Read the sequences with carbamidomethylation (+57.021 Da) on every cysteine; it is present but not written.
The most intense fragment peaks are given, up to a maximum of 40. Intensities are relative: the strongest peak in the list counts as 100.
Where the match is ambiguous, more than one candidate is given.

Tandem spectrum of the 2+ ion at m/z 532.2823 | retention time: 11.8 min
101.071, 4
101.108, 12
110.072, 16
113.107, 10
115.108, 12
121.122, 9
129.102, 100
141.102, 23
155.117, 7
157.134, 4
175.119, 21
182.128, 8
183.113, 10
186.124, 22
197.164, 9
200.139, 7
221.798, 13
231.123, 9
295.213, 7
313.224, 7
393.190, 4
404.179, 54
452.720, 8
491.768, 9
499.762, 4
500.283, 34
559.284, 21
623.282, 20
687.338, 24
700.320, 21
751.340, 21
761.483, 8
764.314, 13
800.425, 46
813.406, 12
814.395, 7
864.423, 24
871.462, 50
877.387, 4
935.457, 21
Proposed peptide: KALQTEM(ox)AR
Conf.: almost certain
Competing matches: nothing close
Chemical formula: C43H78N14O15S; Calculated monoisotopic mass: 1062.5492 Da; Precursor mass error: +0.8 ppm; Source protein: Mannose-binding protein C (MBL2, P11226); Location: 113-121; Species: Homo sapiens; Observed mass: 1062.550 Da
Fragment matches:
- y8-CH4SO, 871.462
- y7-CH4SO, 800.425
- parent-CH4SO²⁺, 500.283
- y6-CH4SO, 687.338
- y7, 864.423
- y1, 175.119
- y6, 751.340
- y5-CH4SO, 559.284
- y8, 935.457
- y5, 623.282
- a1, 101.108
- b2-NH3, 183.113
- b2-H2O, 182.128
- b2, 200.139
- b3, 313.224
- b3-H2O, 295.213
- y3, 393.190
- Imm-Q, 101.071

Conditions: Organism: Homo sapiens. The sample: material: liver tissue; method: LC-MS/MS, Q Exactive HF. Protease for the digest: trypsin. Fragmentation mode: HCD.